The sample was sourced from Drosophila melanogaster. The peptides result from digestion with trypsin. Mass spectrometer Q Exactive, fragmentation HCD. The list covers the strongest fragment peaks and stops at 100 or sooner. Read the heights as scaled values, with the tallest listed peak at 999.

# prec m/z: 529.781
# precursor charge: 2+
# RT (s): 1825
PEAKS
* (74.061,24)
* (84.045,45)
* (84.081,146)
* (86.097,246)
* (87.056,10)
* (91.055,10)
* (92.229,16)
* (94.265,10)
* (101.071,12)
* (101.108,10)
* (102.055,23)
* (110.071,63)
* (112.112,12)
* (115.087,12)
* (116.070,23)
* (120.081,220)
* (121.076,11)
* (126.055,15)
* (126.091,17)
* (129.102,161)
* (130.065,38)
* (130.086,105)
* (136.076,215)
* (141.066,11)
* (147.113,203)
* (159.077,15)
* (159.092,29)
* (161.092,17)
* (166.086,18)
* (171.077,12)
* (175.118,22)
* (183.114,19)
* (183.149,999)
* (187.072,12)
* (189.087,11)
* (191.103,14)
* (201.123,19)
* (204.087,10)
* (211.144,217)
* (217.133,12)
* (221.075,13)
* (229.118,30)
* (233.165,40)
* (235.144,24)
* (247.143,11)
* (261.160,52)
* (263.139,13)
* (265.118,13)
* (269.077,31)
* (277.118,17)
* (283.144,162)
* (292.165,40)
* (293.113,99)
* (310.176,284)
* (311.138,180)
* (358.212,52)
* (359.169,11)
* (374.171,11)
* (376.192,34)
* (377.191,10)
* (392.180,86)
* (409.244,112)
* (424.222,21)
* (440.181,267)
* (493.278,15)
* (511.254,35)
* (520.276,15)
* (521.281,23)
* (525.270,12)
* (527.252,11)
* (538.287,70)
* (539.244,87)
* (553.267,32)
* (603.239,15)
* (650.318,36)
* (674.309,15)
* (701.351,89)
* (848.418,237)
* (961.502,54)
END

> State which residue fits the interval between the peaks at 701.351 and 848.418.
It works out to 147.067, which fits phenylalanine (F) (residue mass 147.068).

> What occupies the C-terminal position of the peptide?
Lysine, written K.

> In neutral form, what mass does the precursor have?
By the relation M = (m/z − 1.00728) × 2, M is 1057.547 Da.

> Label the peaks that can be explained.
imm(E-H2O) = 84.045 | imm(K-NH3) = 84.081 | imm(L/I) = 86.097 | imm(K) = 101.108 | imm(E) = 102.055 | imm(F) = 120.081 | y1-H2O = 129.102 | y1-NH3 = 130.086 | imm(Y) = 136.076 | y1 = 147.113 | a2 = 183.149 | internal EV-CO = 201.123 | b2 = 211.144 | internal EV = 229.118 | internal IF-CO = 233.165 | internal VY-CO = 235.144 | internal IF = 261.160 | internal VY = 263.139 | internal YE-CO = 265.118 | internal FY-CO = 283.144 | y2-H2O = 292.165 | internal YE = 293.113 | y2 = 310.176 | internal FY = 311.138 | b3 = 358.212 | internal YEV-H2O = 374.171 | internal YEV = 392.180 | y3 = 409.244 | internal IFY = 424.222 | internal FYE = 440.181 | y4-H2O = 520.276 | y4 = 538.287 | internal IFYE = 553.267 | b5 = 650.318 | y5 = 701.351 | y6 = 848.418 | y7 = 961.502

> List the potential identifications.
PIFYEVYK (0.99)

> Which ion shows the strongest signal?
Ion: a2. m/z: 183.149. Corresponds to the first 2 residues (PI), charge 1+, minus CO.